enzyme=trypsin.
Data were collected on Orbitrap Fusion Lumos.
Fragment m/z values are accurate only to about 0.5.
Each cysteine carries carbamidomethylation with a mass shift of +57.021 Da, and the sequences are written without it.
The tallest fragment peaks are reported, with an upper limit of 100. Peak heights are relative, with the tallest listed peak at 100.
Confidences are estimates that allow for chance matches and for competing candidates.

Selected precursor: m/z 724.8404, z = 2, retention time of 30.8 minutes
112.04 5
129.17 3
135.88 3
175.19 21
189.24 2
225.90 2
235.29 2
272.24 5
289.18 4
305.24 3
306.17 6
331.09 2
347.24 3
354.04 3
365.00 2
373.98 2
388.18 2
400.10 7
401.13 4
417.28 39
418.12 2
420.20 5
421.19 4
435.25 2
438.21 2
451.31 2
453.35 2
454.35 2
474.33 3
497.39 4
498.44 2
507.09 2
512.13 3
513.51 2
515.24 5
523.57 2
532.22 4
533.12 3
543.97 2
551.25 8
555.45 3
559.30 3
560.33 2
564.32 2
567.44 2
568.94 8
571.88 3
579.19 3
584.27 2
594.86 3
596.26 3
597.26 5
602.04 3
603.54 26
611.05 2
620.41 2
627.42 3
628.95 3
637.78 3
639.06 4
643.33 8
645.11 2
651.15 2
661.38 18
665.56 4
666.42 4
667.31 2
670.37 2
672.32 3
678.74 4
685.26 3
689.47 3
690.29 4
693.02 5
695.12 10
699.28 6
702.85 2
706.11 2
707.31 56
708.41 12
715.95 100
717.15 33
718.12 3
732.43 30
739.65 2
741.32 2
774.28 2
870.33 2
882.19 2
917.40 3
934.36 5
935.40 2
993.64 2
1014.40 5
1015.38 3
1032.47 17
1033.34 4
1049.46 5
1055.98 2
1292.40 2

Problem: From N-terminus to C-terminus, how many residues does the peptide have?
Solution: Number of residues: 12.

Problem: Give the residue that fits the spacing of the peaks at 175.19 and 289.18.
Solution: For a gap of 113.99, the match is asparagine (N), with residue mass 114.04.

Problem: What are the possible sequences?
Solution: QDRDSDSLDKNR
Confidence: 99%

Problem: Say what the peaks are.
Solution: 715.95 = p-H2O++, 417.28 = y3+, 732.43 = y6+, 603.54 = y10++, 175.19 = y1+, 1032.47 = b9+, 699.28 = b6-H2O+, 1049.46 = y9+, 272.24 = y2-NH3+, 1014.40 = b9-H2O+, 532.22 = y4+, 289.18 = y2+, 1033.34 = b9+ isotope, 627.42 = y5-H2O+, 584.27 = b5-H2O+, 418.12 = y3+ isotope

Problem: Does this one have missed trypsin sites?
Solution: 2, on the C-terminal side of R3 and K10.